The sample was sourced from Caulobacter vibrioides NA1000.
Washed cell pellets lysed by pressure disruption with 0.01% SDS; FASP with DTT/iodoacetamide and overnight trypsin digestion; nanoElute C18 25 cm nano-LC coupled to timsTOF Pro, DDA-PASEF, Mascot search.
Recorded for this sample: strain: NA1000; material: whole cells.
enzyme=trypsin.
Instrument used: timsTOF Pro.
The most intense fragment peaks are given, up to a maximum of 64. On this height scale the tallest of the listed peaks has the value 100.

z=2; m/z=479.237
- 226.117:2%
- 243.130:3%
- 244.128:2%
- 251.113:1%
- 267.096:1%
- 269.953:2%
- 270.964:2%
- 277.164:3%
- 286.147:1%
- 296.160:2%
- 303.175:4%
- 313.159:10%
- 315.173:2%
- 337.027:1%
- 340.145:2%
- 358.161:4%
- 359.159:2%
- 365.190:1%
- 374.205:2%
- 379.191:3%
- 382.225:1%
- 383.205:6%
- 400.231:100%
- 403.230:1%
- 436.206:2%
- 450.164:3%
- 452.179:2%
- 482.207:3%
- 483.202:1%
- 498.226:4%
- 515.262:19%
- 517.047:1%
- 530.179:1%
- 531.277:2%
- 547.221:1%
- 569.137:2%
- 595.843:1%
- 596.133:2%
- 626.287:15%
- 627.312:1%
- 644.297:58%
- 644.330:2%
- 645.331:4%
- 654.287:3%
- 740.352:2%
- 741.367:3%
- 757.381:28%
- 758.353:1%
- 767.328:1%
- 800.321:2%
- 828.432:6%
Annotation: 226.117 int. PQ; 286.147 y2-NH3; 296.160 b3-H2O; 303.175 y2; 358.161 int. IED; 379.191 y6^2; 383.205 y3-NH3; 400.231 y3; 498.226 y4-NH3; 515.262 y4; 626.287 y5-H2O; 644.297 y5; 740.352 y6-NH3; 757.381 y6; 828.432 y7
Plausible peptides:
1. EAIEDPQR - 50%
2. EALEDPQR - 50%
Precursor neutral mass: 956.459 Da